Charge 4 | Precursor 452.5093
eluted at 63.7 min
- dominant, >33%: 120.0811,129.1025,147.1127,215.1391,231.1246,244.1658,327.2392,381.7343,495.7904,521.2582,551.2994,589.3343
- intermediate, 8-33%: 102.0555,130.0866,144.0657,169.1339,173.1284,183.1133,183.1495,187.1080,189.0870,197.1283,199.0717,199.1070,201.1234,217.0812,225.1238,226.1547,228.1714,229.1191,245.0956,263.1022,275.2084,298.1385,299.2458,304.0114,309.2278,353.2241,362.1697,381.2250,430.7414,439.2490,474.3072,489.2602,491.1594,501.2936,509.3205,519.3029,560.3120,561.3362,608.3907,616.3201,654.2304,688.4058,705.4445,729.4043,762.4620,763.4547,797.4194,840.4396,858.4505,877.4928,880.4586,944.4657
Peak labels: 147.1127 = y1; 244.1658 = y2; 381.2250 = y3; 509.3205 = y4; 608.3907 = y5; 705.4445 = y6; 353.2241 = y6^2; 762.4620 = y7; 381.7343 = y7^2; 877.4928 = y8; 439.2490 = y8^2; 495.7904 = y9^2; 560.3120 = y10^2; 228.1714 = b2; 327.2392 = b3; 474.3072 = b4; 589.3343 = b5; 688.4058 = b6; 129.1025 = y1-H2O; 130.0866 = y1-NH3; 226.1547 = y2-H2O; 309.2278 = b3-H2O; 299.2458 = a3; 561.3362 = a5; 169.1339 = int. PV-CO; 197.1283 = int. PV; 201.1234 = int. VE-CO; 229.1191 = int. VE; 263.1022 = int. FD; 362.1697 = int. VFD; 102.0555 = imm E; 120.0811 = imm F
Proposed peptides:
* KVVFDVELN[Deamidated]GPVKHPK (confidence 99%)
Formula: C84H135N21O23
Mass error: +2.3 ppm
Bonds covered: 14 of 15
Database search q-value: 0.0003
Protein: YceI-like domain protein (HCBAA847_0086, A0AAI8QF86)
Position in protein: 123-138
Organism: Helicobacter cinaedi

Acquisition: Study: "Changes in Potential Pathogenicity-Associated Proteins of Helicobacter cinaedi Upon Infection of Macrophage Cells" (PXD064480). Organism: Helicobacter cinaedi CCUG 18818 = ATCC BAA-847. The protease used was trypsin. Mass spectrometer: Q Exactive HF.